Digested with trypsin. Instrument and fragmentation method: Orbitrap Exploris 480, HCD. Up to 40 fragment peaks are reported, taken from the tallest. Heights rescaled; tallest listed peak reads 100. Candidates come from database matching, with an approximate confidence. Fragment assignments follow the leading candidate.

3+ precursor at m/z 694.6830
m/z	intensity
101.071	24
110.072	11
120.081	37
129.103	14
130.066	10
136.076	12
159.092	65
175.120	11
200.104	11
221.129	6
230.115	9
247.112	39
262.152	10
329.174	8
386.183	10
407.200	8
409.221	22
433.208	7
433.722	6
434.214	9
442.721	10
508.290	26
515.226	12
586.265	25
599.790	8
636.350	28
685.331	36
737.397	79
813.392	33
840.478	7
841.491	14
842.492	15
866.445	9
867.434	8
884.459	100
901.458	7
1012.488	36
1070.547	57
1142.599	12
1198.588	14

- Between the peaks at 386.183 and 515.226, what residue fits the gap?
  The gap amounts to 129.043; the matching residue is glutamate (E) at residue mass 129.043.

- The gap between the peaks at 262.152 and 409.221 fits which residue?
  The gap equals 147.069 and corresponds to phenylalanine (F), which has a residue mass of 147.068.

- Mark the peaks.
  101.071 imm(Q), 110.072 imm(H), 120.081 imm(F), 159.092 imm(W), 175.120 y1, 200.104 internal QA, 221.129 a2, 230.115 internal TQ, 262.152 y2, 386.183 b3, 407.200 b7++, 409.221 y3, 442.721 b8++, 508.290 y4, 515.226 b4, 586.265 b5, 599.790 b10++, 636.350 y5, 685.331 b6, 737.397 y6, 813.392 b7, 867.434 y7-NH3, 884.459 y7, 1012.488 b9, 1070.547 y8

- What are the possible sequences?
  #1 TFHEAVQAQWFTQVFSR, secure, 99%

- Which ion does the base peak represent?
  m/z 884.459 represents y7, namely the last 7 residues (FTQVFSR), charge 1+.